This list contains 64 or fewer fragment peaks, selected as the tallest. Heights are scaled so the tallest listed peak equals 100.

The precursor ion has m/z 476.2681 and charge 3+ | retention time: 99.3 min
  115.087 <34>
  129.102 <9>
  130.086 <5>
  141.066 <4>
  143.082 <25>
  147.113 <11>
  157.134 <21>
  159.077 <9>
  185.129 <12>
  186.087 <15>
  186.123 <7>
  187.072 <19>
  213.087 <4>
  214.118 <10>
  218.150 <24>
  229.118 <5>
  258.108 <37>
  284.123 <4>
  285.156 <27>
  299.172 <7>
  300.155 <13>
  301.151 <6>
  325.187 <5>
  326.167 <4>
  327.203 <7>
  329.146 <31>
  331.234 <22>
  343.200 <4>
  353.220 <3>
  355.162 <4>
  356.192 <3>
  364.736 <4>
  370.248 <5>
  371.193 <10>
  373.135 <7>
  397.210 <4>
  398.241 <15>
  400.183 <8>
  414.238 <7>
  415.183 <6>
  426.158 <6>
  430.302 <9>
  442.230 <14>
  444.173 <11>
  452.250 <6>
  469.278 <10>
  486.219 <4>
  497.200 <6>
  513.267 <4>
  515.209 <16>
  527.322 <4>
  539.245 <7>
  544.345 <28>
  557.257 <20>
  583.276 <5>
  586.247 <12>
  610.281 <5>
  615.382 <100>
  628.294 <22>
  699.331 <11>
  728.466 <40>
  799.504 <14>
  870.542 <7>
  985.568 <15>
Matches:
  AADAIDAAIANVLAK: 0.99
Mods: none; Elemental formula: C62H107N17O21; Precursor mass error: -0.2 ppm; Cleavages seen: 13 of 14; Source protein: 3-isopropylmalate dehydrogenase (leuB, A0ABX6EIH5); Observed mass: 1425.782 Da; Order not shown by the fragments: none
Assigned peaks:
  115.087 <34> = a2
  129.102 <9> = y1-H2O
  130.086 <5> = y1-NH3
  141.066 <4> = ?
  143.082 <25> = b2
  147.113 <11> = y1
  157.134 <21> = int AI-CO
  159.077 <9> = int AD-CO
  185.129 <12> = int AI
  186.087 <15> = int AN
  186.123 <7> = int NV-CO
  187.072 <19> = int AD
  213.087 <4> = ?
  214.118 <10> = int NV
  218.150 <24> = y2
  229.118 <5> = int ID
  258.108 <37> = b3
  284.123 <4> = ?
  285.156 <27> = int ANV
  299.172 <7> = int IAN
  300.155 <13> = int DAI
  301.151 <6> = a4
  325.187 <5> = ?
  326.167 <4> = ?
  327.203 <7> = int NVL
  329.146 <31> = b4
  331.234 <22> = y3
  343.200 <4> = ?
  353.220 <3> = ?
  355.162 <4> = ?
  356.192 <3> = ?
  364.736 <4> = y7++
  370.248 <5> = ?
  371.193 <10> = int ADAI
  373.135 <7> = ?
  397.210 <4> = ?
  398.241 <15> = int IANV
  400.183 <8> = ?
  414.238 <7> = a5
  415.183 <6> = int DAID
  426.158 <6> = ?
  430.302 <9> = y4
  442.230 <14> = b5
  444.173 <11> = ?
  452.250 <6> = ?
  469.278 <10> = ?
  486.219 <4> = ?
  497.200 <6> = ?
  513.267 <4> = ?
  515.209 <16> = ?
  527.322 <4> = y5-NH3
  539.245 <7> = b6-H2O
  544.345 <28> = y5
  557.257 <20> = b6
  583.276 <5> = ?
  586.247 <12> = ?
  610.281 <5> = b7-H2O
  615.382 <100> = y6
  628.294 <22> = b7
  699.331 <11> = b8
  728.466 <40> = y7
  799.504 <14> = y8
  870.542 <7> = y9
  985.568 <15> = y10

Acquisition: Sample source (organism): Methylocystis hydrogenophila. Sample details: strain: SC2; material: cells. Proteolysis: trypsin. The mass spectrometer used for acquisition was Q Exactive.